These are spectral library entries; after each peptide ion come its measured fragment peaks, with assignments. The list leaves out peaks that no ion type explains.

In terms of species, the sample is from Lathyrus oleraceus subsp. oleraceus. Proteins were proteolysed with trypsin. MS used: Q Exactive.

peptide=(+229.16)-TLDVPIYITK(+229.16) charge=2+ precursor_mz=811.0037
136.076[7%] immonium Y
230.170[86%] cleaved tag
303.224[6%] a1+
331.218[14%] b1+
358.265[2%] y1-H2O+
374.208[4%] int. PIY
376.275[32%] y1+
444.302[7%] b2+
477.323[17%] y2+
559.329[100%] b3+
590.405[8%] y3+
630.404[3%] a4+
658.398[16%] b4+
753.471[9%] y4+
755.451[5%] b5+
840.541[3%] a6+
868.537[4%] b6+
963.607[18%] y6+
1031.600[6%] b7+
1062.674[3%] y7+
ID confidence: very strong, 99%

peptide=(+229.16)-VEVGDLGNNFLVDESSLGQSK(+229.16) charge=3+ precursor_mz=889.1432
120.081[26%] immonium F
171.113[2%] int. LG
172.071[3%] int. GN
173.128[2%] int. SL-CO
199.071[3%] int. ES-H2O
201.123[2%] int. SL
215.102[5%] int. VD
217.082[4%] int. ES
229.093[4%] int. NN
230.170[38%] cleaved tag
233.165[3%] int. FL-CO
234.123[4%] int. NF-CO
245.077[10%] int. DE
261.160[3%] int. FL
262.119[2%] int. NF
286.114[3%] int. GNN
301.244[5%] a1+
314.099[4%] int. DES-H2O
329.238[9%] b1+
332.108[2%] int. DES
375.202[2%] int. NFL
376.275[27%] y1+
399.199[2%] int. LGNN
430.286[3%] a2+
445.298[2%] y2-H2O+
458.281[31%] b2+
463.308[36%] y2+
529.354[3%] a3+
557.349[16%] b3+
573.357[2%] y3-H2O+
574.341[5%] y3-NH3+
591.366[11%] y3+
614.371[9%] b4+
631.364[2%] y4-NH3+
648.387[59%] y4+
711.387[3%] b5-H2O+
729.398[100%] b5+
761.471[13%] y5+
814.489[3%] a6+
824.469[2%] b6-H2O+
842.482[36%] b6+
848.504[14%] y6+
881.493[4%] b7-H2O+
899.502[28%] b7+
935.534[13%] y7+
985.555[2%] a8+
1013.547[19%] b8+
1046.563[2%] y8-H2O+
1064.580[4%] y8+
1099.596[5%] a9+
1110.563[25%] b9-NH3+
1127.589[72%] b9+
1179.605[11%] y9+
1246.656[3%] a10+
1257.638[14%] b10-NH3+
1274.656[57%] b10+
1278.674[6%] y10+
1387.746[5%] b11+
1391.757[2%] y11+
ID confidence: very strong, 99%

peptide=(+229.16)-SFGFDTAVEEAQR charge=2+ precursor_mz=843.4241
112.087[6%] immonium R-NH3
120.081[14%] immonium F
157.108[3%] y1-H2O+
158.092[13%] y1-NH3+
175.119[55%] y1+
230.170[100%] cleaved tag
286.151[16%] y2-NH3+
288.119[5%] int. DTA
289.208[25%] a1+
303.178[7%] y2+
311.135[3%] int. EAQ-H2O
312.118[4%] int. EEA-H2O
317.202[44%] b1+
329.145[4%] int. EAQ
330.130[4%] int. EEA
352.166[3%] int. FGF
357.188[4%] y3-NH3+
358.160[3%] int. VEE
374.214[35%] y3+
436.276[16%] a2+
446.260[4%] b2-H2O+
464.271[17%] b2+
467.193[7%] int. FGFD
485.248[4%] y4-H2O+
486.230[4%] y4-NH3+
503.257[34%] y4+
521.292[21%] b3+
632.299[8%] y5+
640.366[9%] a4+
668.359[12%] b4+
731.372[8%] y6+
783.388[68%] b5+
802.407[8%] y7+
856.438[4%] a6+
866.425[11%] b6-H2O+
884.436[37%] b6+
903.453[62%] y8+
927.477[10%] a7+
937.462[5%] b7-H2O+
955.474[53%] b7+
1026.552[5%] a8+
1054.539[15%] b8+
1183.586[12%] b9+
1222.573[14%] y11+
1312.629[8%] b10+
1369.630[9%] y12+
1685.830[51%] parent+
ID confidence: very strong, 99%

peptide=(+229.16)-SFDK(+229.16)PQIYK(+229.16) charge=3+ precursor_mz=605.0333
120.081[3%] immonium F
136.075[3%] immonium Y
230.170[100%] cleaved tag
289.207[5%] a1+
317.202[9%] b1+
339.202[4%] int. PQI
376.275[24%] y1+
436.276[4%] a2+
464.270[4%] b2+
539.338[23%] y2+
579.297[60%] b3+
652.421[11%] y3+
748.948[2%] y8++
763.453[4%] y4-NH3+
877.535[38%] y5+
936.555[10%] b4+
1033.610[3%] b5+
1133.670[13%] a6+
1161.668[26%] b6+
1234.792[29%] y6+
1246.752[8%] a7+
1274.748[8%] b7+
1813.091[29%] parent+
ID confidence: very strong, 99%

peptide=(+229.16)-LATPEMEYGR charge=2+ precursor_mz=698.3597
112.087[9%] immonium R-NH3
136.076[26%] immonium Y
158.092[13%] y1-NH3+
175.119[35%] y1+
215.114[6%] y2-NH3+
230.170[100%] cleaved tag
232.140[5%] y2+
315.259[20%] a1+
328.151[3%] y5++
343.254[28%] b1+
358.143[10%] int. PEM
378.177[11%] y3-NH3+
386.296[4%] a2+
395.204[26%] y3+
414.291[20%] b2+
424.155[3%] int. MEY
459.190[6%] int. TPEM
487.185[12%] int. PEME
487.344[5%] a3+
497.330[7%] b3-H2O+
515.339[32%] b3+
524.248[3%] y4+
655.287[19%] y5+
689.361[3%] parent-H2O++
741.435[31%] b5+
864.359[4%] y7-NH3+
872.475[7%] b6+
881.383[25%] y7+
973.527[3%] a7+
982.430[3%] y8+
1001.519[10%] b7+
1053.468[19%] y9+
1395.716[25%] parent+
ID confidence: very strong, 99%